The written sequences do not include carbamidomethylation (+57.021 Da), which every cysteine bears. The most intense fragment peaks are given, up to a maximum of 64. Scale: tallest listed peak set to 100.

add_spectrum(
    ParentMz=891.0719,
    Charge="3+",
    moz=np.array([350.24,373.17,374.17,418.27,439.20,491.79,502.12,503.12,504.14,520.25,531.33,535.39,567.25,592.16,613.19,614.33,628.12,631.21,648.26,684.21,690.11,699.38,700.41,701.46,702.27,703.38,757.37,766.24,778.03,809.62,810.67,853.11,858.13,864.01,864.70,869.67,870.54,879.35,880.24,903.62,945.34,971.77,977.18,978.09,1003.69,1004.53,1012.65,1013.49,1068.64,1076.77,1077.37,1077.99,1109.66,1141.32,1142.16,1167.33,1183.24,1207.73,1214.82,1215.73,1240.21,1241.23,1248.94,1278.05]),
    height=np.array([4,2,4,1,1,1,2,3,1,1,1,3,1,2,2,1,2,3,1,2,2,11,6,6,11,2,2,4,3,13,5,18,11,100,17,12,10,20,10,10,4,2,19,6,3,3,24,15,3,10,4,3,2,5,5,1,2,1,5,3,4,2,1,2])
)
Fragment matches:
- 699.38: y6
- 350.24: y6++
- 869.67: y8 +GL
- 535.39: y10++ +SL
- 701.46: y13++ +M(ox)AN
- 809.62: y15++ +SE
- 853.11: y16++ +S
- 903.62: y17++ +T
- 1214.82: y22++
- 1141.32: b10
- 1240.21: b23-H2O++
Shortlist:
1) QDMEQAM(diox)TSSEM(ox)ANSLGLPALKDR - 55%
2) QDM(diox)EQAMTSSEM(ox)ANSLGLPALKDR - 30%
3) another sequence or form - 15%
The peaks do not settle the modification site.
Protein match: ADP-ribosylation factor-like protein 1 (ARL1, P40616) | Species: Homo sapiens | Measured neutral mass: 2670.194 Da

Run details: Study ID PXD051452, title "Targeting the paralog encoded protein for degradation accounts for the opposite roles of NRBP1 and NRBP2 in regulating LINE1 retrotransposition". The material is from Homo sapiens. Enzyme: trypsin. Fragment masses are of low resolution, good to about 0.5 m/z.